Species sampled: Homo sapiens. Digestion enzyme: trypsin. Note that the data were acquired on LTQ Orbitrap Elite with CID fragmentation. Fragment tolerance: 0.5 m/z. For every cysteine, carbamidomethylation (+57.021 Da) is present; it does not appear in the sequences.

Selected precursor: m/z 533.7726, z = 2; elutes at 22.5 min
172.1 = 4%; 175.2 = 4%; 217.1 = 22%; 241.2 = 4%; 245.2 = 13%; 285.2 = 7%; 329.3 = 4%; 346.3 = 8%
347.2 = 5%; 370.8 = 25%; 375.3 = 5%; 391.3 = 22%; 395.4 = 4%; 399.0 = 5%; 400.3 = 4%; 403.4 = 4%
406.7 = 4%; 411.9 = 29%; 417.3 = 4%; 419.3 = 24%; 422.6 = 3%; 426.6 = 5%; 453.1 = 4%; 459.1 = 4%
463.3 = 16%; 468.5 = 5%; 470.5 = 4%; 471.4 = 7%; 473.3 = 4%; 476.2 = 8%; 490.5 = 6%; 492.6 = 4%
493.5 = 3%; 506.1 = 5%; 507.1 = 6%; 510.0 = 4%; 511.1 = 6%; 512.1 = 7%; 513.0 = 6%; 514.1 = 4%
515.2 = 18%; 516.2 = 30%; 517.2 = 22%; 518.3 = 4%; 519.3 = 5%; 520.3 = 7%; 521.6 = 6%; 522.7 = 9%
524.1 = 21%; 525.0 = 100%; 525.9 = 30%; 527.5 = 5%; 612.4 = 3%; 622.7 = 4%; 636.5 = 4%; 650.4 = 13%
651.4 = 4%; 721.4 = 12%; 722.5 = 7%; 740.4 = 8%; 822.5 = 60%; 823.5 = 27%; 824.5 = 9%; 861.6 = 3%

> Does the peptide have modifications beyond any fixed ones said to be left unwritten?
Yes, it carries oxidation on M5.

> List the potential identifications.
* MITAM[+15.9949]NTIR (0.98)

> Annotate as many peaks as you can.
y1 +R at 175.2, y5 at 650.4, y6 +A at 721.4, y7 +T at 822.5, y7++ at 411.9, b2 +MI at 245.2, b3 +T at 346.3, b4 +A at 417.3, a2 at 217.1, prec-H2O++ at 525.0, y5 iso1 at 651.4, y6 iso1 at 722.5, y7 iso1 at 823.5

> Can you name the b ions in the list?
b2, b3 and b4.

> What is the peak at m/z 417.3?
m/z 417.3: b4, the first 4 residues (MITA), charge 1+.